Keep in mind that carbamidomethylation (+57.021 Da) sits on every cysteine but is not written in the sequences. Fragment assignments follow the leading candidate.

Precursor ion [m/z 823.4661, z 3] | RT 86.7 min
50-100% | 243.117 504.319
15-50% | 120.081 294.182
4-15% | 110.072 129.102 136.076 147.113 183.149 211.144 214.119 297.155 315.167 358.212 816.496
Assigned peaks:
147.113: y1
294.182: y2
504.319: y4
816.496: y8
214.119: b2
315.167: b3
129.102: y1-H2O
297.155: b3-H2O
183.149: internal LP-CO
211.144: internal LP
358.212: internal PLF
120.081: imm. F
Putative IDs:
  VNTLSALANVDLALEQGAALPLFK [0.90]
Modified residues: none
Molecular formula: C112H186N28O34
Calculated mass: 2467.3686 Da
Mass error: +3.2 ppm
Share of listed intensity explained: 61%
Bonds covered: 6 of 23
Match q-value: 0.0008
From protein: Ras GTPase-activating-like protein IQGAP1 (IQGAP1, A0A3Q2HXB2)
Position in protein: 495-518
Observed mass: 2467.376 Da

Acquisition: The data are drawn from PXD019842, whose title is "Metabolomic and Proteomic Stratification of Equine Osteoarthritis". The sample under study is from Equus caballus. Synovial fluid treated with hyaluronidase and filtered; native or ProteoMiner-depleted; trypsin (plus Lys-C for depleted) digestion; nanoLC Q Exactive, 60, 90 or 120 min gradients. Digest: trypsin. The peptides were measured on Q Exactive.